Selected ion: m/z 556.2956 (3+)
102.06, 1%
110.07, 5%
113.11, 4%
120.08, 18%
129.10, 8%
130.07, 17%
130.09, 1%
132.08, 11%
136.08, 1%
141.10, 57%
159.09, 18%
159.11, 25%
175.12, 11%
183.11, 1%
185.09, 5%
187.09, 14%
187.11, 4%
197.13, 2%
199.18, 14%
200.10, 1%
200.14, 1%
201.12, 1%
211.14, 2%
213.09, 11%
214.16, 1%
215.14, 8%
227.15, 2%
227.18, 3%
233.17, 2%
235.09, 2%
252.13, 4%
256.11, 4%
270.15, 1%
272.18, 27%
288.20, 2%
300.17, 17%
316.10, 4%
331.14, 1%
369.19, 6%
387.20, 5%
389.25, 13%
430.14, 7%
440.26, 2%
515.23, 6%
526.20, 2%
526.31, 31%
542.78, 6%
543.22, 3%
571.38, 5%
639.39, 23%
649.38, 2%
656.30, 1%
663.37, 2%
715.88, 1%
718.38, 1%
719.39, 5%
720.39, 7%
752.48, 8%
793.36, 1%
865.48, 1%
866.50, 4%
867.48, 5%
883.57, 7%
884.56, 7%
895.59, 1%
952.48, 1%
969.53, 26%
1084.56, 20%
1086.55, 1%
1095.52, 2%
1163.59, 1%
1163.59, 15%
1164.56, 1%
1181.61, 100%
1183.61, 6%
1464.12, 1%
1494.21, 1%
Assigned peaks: y1 at 175.12 | y2 at 288.20 | y3 at 389.25 | y4 at 526.31 | y5 at 639.39 | y6 at 752.48 | y8 at 969.53 | y9 at 1084.56 | y9(2+) at 542.78 | y10 at 1181.61 | b2 at 300.17 | b3 at 387.20 | y10-18 at 1163.59 | b3-18 at 369.19 | a2 at 272.18 | int. SV-28 at 159.11 | int. PD-28 at 185.09 | int. SV at 187.11 | int. VP at 197.13 | int. LL-28 at 199.18 | int. PD at 213.09 | int. TL at 215.14 | int. LL at 227.18 | int. PDC at 316.10 | int. CNL at 331.14 | int. PDCN at 430.14 | int. PDCNL at 543.22 | int. PDCNLL at 656.30 | H immonium at 110.07 | W immonium at 159.09
Possible sequences:
* LWSVPDCNLLHTLR (99%)
Modified residues: none
Chemical formula: C75H119N21O20S
Precursor mass error: -0.7 ppm
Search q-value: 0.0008
Source protein: U4/U6 small nuclear ribonucleoprotein Prp4 (PRPF4, O43172)
Residues: 257-270
Observed mass: 1665.865 Da
Order taken from the database: L1-W2, C7-N8

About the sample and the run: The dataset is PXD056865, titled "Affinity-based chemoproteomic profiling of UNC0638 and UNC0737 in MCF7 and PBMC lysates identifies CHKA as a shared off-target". Source species: Homo sapiens. Affinity-based chemoproteomics was used to find protein targets of the G9a/GLP inhibitor UNC0638 and its inactive control UNC0737. A biotinylated UNC0638 analogue on streptavidin beads enriched binders from MCF7 or PBMC lysates pre-incubated with DMSO, UNC0638 or UNC0737 as competitors. Digested with trypsin. These spectra were measured on Q Exactive. Multiply charged fragments may be listed at their singly charged m/z, since the data were charge-deconvoluted.